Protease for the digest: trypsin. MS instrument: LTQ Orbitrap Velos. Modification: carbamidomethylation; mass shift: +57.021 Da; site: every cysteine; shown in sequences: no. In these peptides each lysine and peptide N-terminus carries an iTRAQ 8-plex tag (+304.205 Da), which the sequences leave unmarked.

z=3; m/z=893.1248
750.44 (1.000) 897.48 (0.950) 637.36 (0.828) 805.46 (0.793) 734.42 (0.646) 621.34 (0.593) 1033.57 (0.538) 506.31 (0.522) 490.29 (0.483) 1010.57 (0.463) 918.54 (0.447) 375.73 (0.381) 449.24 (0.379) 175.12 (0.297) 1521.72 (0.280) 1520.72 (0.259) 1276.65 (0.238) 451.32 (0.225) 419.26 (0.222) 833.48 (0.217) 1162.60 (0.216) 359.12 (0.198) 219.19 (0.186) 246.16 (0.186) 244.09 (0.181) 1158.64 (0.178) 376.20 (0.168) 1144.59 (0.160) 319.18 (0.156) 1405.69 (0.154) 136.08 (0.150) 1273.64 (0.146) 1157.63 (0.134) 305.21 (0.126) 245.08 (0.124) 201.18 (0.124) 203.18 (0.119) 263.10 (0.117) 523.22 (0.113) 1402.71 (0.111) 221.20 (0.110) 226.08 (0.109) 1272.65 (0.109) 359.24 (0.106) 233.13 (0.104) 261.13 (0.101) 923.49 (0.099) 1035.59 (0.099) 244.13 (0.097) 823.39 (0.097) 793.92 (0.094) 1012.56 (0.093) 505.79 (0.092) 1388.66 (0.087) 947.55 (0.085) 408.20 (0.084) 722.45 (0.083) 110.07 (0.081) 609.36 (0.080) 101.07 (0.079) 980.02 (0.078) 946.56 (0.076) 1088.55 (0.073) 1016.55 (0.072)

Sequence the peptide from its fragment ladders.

The uncharged mass of the precursor at m/z 893.1248 (3+) is 2676.353 Da.

With water plus a proton (19.018) as the starting point, the y ladder from the C-terminus reads:
y1 175.12: +156.10 = R
y2 246.16: +71.04 = A
y3 359.24: +113.08 = L/I
y4 506.31: +147.07 = F
y5 621.34: +115.03 = D
y6 734.42: +113.08 = L/I
y7 805.46: +71.04 = A
y8 918.54: +113.08 = L/I
y9 1033.57: +115.03 = D
y10 1162.60: +129.03 = E
y11 1276.65: +114.05 = N
y12 1405.69: +129.04 = E
y13 1520.72: +115.03 = possibly D
Last y ion to MH+: 1156.64 = an unread stretch

Here is the b series, read from the N-terminus and starting from a proton (1.007):
b1 419.26: +418.25 = N with the terminal +304.21
b2 490.29: +71.03 = A
b3 637.36: +147.07 = F
b4 750.44: +113.08 = L/I
b5 897.48: +147.04 = M(+15.99)
b6 1010.57: +113.09 = L/I
b7 1157.63: +147.06 = F
b8 1272.65: +115.02 = possibly D

Together the steps give NAFLM(+15.99)LF(115.02 Da)ENEDLALDFLAR, with each open stretch written as its mass. L is written for L/I.

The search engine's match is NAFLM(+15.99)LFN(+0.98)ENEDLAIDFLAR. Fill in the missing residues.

115.02 Da is N(+0.98), whose residues add up to 115.027.
The peptide's calculated mass is 2676.341 Da.

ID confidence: 0.85
Also possible: NAFLM(+15.99)LFNENEDLAIDFLAR via the M+1 peak (prob. 0.10)
Ion assignments for the leading candidate:
175.12  y1
246.16  y2
359.24  y3
506.31  y4
621.34  y5
734.42  y6
805.46  y7
918.54  y8
1033.57  y9
1162.60  y10
1276.65  y11
1405.69  y12
1520.72  y13
419.26  b1
490.29  b2
637.36  b3
750.44  b4
897.48  b5
1010.57  b6
1157.63  b7
1272.65  b8
1016.55  y9-NH3
1144.59  y10-H2O
1388.66  y12-NH3
833.48  b5-CH4SO
946.56  b6-CH4SO
609.36  a3
722.45  a4
226.08  int(EN-H2O)
233.13  int(LM(+15.99)-CO)
244.09  int(EN)
245.08  int(N(+0.98)E)
261.13  int(LM(+15.99))
263.10  int(FN(+0.98))
359.12  int(N(+0.98)EN)
408.20  int(FLM(+15.99))
305.21  intact tag
1158.64  b7 13C
1273.64  b8 13C
1521.72  y13 13C